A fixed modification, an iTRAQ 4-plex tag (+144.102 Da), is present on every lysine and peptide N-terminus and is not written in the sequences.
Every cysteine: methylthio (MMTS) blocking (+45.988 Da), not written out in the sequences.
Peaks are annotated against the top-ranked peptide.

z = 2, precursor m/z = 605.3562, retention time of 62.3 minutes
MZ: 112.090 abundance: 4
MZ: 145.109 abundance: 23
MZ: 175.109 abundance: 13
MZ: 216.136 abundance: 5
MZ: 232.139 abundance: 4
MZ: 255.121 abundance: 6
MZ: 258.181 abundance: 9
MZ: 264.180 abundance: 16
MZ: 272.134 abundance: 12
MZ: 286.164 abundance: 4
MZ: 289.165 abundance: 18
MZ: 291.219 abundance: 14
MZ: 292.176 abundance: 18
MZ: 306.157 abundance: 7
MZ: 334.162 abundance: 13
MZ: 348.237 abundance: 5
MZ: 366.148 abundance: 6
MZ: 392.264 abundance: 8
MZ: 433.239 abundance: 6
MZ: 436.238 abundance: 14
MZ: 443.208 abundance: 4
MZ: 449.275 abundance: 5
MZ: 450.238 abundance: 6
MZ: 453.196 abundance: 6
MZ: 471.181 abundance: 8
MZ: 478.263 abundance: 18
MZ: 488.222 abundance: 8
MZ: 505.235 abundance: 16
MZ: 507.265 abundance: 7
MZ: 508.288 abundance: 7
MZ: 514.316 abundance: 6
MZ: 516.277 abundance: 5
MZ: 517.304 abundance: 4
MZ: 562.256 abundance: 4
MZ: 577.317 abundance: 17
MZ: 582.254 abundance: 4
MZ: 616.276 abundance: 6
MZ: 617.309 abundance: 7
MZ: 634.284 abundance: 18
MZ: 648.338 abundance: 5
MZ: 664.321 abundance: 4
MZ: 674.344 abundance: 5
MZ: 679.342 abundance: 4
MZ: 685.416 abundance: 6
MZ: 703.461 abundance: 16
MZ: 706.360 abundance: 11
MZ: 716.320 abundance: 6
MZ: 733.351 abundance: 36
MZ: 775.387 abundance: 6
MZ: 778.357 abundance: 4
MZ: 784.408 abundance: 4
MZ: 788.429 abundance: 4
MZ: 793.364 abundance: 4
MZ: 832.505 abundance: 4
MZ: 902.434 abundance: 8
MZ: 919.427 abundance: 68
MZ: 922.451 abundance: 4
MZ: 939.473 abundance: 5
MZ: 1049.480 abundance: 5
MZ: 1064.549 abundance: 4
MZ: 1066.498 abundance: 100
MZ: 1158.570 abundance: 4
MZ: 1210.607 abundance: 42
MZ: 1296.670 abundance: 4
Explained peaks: {"y1": 291.219, "y2": 392.264, "y5": 703.461, "b1": 232.139, "b3": 436.238, "b4": 507.265}
Hits:
#1 SFGAPTITK, 0.90
PTMs: only the fixed ones; Elemental formula: C50[13C]6H92N12[15N]2O15; Monoisotopic mass: 1208.7009 Da; Mass error: -2.5 ppm; Intensity explained: 9%; Cleavages seen: 5 of 8; Source protein: Chaperonin GroEL (groEL, B5EN19); Position in protein: 43-51; Species: Acidithiobacillus ferrooxidans; Neutral mass: 1208.698 Da

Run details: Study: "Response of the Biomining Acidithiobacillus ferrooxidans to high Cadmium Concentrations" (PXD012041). The sample was obtained from Acidithiobacillus ferrooxidans ATCC 53993. Conditions of this sample: strain: ATCC 53993; material: cells; itraq mix: control (114), adapted to 100 mM CdSO4 (115), 60 min shock in 75 mM CdSO4 (116). The digesting enzyme was trypsin. The instrument in this experiment was TripleTOF 5600.